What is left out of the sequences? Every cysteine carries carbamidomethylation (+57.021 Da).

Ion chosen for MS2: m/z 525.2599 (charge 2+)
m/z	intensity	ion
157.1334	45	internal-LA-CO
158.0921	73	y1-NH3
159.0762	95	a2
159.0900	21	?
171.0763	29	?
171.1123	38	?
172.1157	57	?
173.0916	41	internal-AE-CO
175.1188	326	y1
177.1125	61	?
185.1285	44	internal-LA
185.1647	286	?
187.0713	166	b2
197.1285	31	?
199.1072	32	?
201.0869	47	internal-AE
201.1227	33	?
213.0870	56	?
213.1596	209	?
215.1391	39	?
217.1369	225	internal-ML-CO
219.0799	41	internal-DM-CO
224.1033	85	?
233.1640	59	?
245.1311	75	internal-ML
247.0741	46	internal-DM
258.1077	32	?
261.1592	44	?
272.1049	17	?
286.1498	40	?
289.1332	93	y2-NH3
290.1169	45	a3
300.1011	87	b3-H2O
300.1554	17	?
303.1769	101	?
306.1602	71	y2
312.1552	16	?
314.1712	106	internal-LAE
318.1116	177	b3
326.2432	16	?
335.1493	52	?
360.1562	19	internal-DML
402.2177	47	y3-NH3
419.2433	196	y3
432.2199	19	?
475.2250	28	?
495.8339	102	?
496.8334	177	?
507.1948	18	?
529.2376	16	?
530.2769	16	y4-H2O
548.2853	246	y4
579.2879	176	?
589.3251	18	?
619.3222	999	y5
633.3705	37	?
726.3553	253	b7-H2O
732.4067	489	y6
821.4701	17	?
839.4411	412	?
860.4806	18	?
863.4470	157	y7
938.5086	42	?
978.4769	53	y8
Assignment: ADMLAELMR
Posterior probability: 0.99
Other possibilities: none
PTMs: none; Chemical formula: C43H76N12O14S2; Calculated monoisotopic mass: 1048.5045 Da; Precursor mass error: +0.7 ppm; Cleavages seen: 8 of 8; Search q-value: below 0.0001; Taxon: Ruegeria pomeroyi

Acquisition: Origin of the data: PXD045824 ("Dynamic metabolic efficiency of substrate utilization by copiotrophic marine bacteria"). The study's record names Alteromonas macleodii and Ruegeria pomeroyi DSS-3. Conditions of this sample: strain: DSS-3; material: cells; medium: acetate. The digestion used trypsin. Instrument of acquisition: Orbitrap Fusion.